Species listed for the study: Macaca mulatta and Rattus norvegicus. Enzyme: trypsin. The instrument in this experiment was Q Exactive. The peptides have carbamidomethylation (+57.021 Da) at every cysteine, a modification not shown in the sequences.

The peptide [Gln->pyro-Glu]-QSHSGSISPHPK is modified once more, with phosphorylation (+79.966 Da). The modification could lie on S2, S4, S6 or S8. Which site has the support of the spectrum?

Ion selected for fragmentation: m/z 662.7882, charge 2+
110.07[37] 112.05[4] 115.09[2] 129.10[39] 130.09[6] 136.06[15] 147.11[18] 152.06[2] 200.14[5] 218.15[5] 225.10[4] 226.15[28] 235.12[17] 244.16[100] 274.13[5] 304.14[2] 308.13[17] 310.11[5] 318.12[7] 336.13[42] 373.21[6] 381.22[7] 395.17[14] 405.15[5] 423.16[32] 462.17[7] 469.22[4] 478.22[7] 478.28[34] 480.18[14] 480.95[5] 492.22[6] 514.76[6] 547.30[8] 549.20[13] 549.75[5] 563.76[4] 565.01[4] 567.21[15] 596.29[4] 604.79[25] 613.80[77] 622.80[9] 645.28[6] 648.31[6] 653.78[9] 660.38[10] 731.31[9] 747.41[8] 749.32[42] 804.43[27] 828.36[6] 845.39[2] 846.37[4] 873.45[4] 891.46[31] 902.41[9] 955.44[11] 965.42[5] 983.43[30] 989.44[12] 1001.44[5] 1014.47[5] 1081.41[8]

Take b6 at 567.21 and y5 at 645.28: this evidence fits S8 and not S6. Modification at S8 explains b4 at 423.16, b5 at 480.18 and b6 at 567.21; modification at S4 does not. A modification at S8 accounts for b3 at 336.13, b4 at 423.16 and b6 at 567.21, whereas one at S2 does not. With the modification at S8, the peptide reads [Gln->pyro-Glu]-QSHSGSIS[Phospho]PHPK.

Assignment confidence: almost certain, 99%
Fragment matches: 147.11 is y1; 244.16 is y2; 381.22 is y3; 478.28 is y4; 645.28 is y5; 845.39 is y7; 902.41 is y8; 989.44 is y9; 563.76 is y10 2+; 336.13 is b3; 423.16 is b4; 480.18 is b5; 567.21 is b6; 1081.41 is b10; 129.10 is y1-H2O; 130.09 is y1-NH3; 226.15 is y2-H2O; 547.30 is y5-H3PO4; 660.38 is y6-H3PO4; 747.41 is y7-H3PO4; 828.36 is y7-NH3; 804.43 is y8-H3PO4; 891.46 is y9-H3PO4; 514.76 is y10-H3PO4 2+; 318.12 is b3-H2O; 405.15 is b4-H2O; 462.17 is b5-H2O; 549.20 is b6-H2O; 749.32 is b8-H3PO4; 846.37 is b9-H3PO4; 983.43 is b10-H3PO4; 492.22 is b10-H3PO4 2+; 308.13 is a3; 395.17 is a4; 613.80 is precursor-H3PO4 2+; 653.78 is precursor-H2O 2+; 225.10 is internal SH; 235.12 is internal PH; 110.07 is imm. H